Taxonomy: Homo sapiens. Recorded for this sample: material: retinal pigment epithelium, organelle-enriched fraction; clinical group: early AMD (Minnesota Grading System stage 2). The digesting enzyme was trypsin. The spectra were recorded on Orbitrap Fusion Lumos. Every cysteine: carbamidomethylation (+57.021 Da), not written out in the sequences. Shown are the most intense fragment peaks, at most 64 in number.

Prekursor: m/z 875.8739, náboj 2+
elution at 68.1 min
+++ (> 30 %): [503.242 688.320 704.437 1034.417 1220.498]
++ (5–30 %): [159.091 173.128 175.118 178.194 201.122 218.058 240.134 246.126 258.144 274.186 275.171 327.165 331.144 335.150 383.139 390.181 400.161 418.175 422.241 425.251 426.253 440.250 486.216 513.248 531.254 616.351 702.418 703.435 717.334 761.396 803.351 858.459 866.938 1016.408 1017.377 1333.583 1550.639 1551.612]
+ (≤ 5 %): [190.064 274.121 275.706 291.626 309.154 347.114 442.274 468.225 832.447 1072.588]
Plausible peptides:
* SLGCLWCADGQPACR, 99%
Modified residues: only the fixed ones
Calculated mass: 1749.7385 Da
Explained intensity: 72%
Backbone bonds with an ion: 10 of 14
Annotation: 175.118 y1 +R, 335.150 y2 +C, 503.242 y4 +PA, 688.320 y6 +GQ, 803.351 y7 +D, 1034.417 y9 +CA, 1220.498 y10 +W, 1333.583 y11 +L, 1550.639 y13 +GC, 201.122 b2 +SL, 258.144 b3 +G, 418.175 b4 +C, 531.254 b5 +L, 717.334 b6 +W, 486.216 y4-NH3, 1016.408 y9-H2O, 1017.377 y9-NH3, 240.134 b3-H2O, 400.161 b4-H2O, 513.248 b5-H2O, 173.128 a2, 390.181 a4, 190.064 internal-GC-CO, 218.058 internal-GC, 246.126 internal-CL-CO, 274.121 internal-CL, 331.144 internal-LGC, 159.091 Imm-W